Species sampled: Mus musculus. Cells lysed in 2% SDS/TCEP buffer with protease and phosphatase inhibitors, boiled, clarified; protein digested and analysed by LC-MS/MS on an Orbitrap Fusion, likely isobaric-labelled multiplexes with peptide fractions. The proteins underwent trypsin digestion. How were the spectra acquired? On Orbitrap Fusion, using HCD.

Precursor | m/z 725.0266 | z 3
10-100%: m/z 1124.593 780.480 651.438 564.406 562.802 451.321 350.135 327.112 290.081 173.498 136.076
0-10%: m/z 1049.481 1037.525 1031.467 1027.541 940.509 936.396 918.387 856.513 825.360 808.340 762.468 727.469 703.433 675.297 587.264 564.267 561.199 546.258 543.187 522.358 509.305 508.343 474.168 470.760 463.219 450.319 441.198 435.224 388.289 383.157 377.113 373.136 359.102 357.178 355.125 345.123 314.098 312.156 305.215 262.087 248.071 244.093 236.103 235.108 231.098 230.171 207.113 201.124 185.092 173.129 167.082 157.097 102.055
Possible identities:
  YADLTEDQLPSC[+57.0215]ESLK[+304.2071] [99%]
Molecular formula: C87[13C]7H150N20[15N]2O34S
Monoisotopic mass: 2172.0581 Da
Precursor mass error: -0.1 ppm
Bonds covered: 13 of 15
Ions assigned: 102.055 = E immonium; 136.076 = Y immonium; 157.097 = int PS-CO; 167.082 = int PS-H2O; 173.129 = int SL-CO; 185.092 = int PS; 201.124 = int SL; 207.113 = a2; 231.098 = int TE; 235.108 = b2; 244.093 = int DQ; 248.071 = int SC[+57.0215]; 262.087 = int C[+57.0215]E-CO; 290.081 = int C[+57.0215]E; 305.215 = whole tag; 327.112 = int PSC[+57.0215]-H2O; 345.123 = int PSC[+57.0215]; 350.135 = b3; 355.125 = int EDQ-H2O; 357.178 = int DQL; 359.102 = int SC[+57.0215]E-H2O; 373.136 = int EDQ; 377.113 = int SC[+57.0215]E; 435.224 = a4; 451.321 = y1; 463.219 = b4; 470.760 = y5++; 474.168 = int PSC[+57.0215]E; 546.258 = b5-H2O; 561.199 = int PSC[+57.0215]ES; 562.802 = y7++; 564.267 = b5; 564.406 = y2; 651.438 = y3; 675.297 = b6-H2O; 762.468 = y4-H2O; 780.480 = y4; 808.340 = b7; 918.387 = b8-H2O; 936.396 = b8; 940.509 = y5; 1027.541 = y6; 1031.467 = b9-H2O; 1049.481 = b9; 1124.593 = y7